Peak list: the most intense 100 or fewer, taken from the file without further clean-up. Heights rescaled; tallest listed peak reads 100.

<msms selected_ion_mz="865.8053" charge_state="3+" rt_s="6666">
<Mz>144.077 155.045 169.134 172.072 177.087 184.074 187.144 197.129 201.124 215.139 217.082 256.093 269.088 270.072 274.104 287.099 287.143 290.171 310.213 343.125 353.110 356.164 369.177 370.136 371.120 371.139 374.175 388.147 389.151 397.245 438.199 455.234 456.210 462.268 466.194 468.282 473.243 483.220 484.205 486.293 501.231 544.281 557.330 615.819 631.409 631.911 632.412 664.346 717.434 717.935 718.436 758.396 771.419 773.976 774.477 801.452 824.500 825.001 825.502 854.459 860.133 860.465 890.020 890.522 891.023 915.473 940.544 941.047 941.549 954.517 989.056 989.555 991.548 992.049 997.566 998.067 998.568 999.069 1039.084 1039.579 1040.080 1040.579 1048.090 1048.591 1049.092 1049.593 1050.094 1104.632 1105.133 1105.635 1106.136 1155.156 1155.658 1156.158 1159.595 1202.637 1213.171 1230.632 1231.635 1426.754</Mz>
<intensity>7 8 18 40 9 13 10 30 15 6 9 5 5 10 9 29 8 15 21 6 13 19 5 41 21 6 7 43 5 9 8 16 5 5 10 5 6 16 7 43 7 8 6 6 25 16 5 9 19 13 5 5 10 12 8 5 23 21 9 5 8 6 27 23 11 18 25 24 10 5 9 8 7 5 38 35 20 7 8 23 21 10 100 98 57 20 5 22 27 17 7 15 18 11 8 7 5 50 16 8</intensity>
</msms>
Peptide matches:
#1 NGDTITNTMTLGDIVYKRVSKRI, very high, 99%
Chemical formula: C111H191N33O36S
Error: +3.5 ppm
Taxon: Mus musculus
Neutral mass: 2594.394 Da
Order not fixed by the main ion series: N1-G2, G12-D13, I14-I23
Fragment ions: a2 = 144.077, b2-NH3 = 155.045, b2 = 172.072, int TI-CO = 187.144, int TI-H2O = 197.129, int TI = 215.139, int DT = 217.082, int GDT-H2O = 256.093, b3-H2O = 269.088, b3-NH3 = 270.072, int GDT = 274.104, b3 = 287.099, b4-H2O = 370.136, b4-NH3 = 371.120, b4-H2O 13C = 371.139, b4 = 388.147, b4 13C = 389.151, b5-H2O = 483.220, b5-NH3 = 484.205, b5 = 501.231, y10++ = 631.409, y10++ 13C = 631.911, y10++ 13C2 = 632.412, y12++ = 717.434, y12++ 13C = 717.935, y12++ 13C2 = 718.436, y13++ = 773.976, y13++ 13C = 774.477, y14++ = 824.500, y14++ 13C = 825.001, y14++ 13C2 = 825.502, parent-NH3+++ = 860.133, parent-NH3+++ 13C = 860.465, y15++ = 890.020, y15++ 13C = 890.522, y15++ 13C2 = 891.023, y16++ = 940.544, y16++ 13C = 941.047, y16++ 13C2 = 941.549, y17-NH3++ = 989.056, y17-NH3++ 13C = 989.555, y17++ = 997.566, y17++ 13C = 998.067, y17++ 13C2 = 998.568, y17++ 13C3 = 999.069, y18-H2O++ = 1039.084, y18-NH3++ = 1039.579, y18-NH3++ 13C = 1040.080, y18-NH3++ 13C2 = 1040.579, y18++ = 1048.090, y18++ 13C = 1048.591, y18++ 13C2 = 1049.092, y18++ 13C3 = 1049.593, y19++ = 1104.632, y19++ 13C = 1105.133, y19++ 13C2 = 1105.635, y19++ 13C3 = 1106.136, y20++ = 1155.156, y20++ 13C = 1155.658, y20++ 13C2 = 1156.158

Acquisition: The sample material stems from Mus musculus. These peptides were analyzed without prior protease digestion. Peptides were fragmented with HCD.